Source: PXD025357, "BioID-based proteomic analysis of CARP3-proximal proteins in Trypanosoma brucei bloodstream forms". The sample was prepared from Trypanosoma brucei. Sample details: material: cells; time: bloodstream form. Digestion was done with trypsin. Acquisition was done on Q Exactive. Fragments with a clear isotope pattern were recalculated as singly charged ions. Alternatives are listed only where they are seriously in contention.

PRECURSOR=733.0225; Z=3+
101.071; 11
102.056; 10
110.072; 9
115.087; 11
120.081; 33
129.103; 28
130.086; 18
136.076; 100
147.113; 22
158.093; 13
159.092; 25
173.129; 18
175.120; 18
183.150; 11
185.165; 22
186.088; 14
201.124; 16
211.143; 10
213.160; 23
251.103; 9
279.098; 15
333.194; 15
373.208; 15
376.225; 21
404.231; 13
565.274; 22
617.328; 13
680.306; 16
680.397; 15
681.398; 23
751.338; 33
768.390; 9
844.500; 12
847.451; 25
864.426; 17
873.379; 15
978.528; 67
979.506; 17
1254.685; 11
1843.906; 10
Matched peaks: {"136.076": "Y immonium", "751.338": "y7", "120.081": "F immonium", "565.274": "y5", "175.120": "y1", "864.426": "y8", "680.306": "y6", "186.088": "b2", "158.093": "a2", "102.056": "E immonium"}
Best hit: NAATANELLASYNLADGEFGR [highly likely, 90%]
Modified residues: none
Matched intensity: 34%
From protein: RRM domain-containing protein (Tb11.02.4460, Q385A8)
Measured neutral mass: 2196.046 Da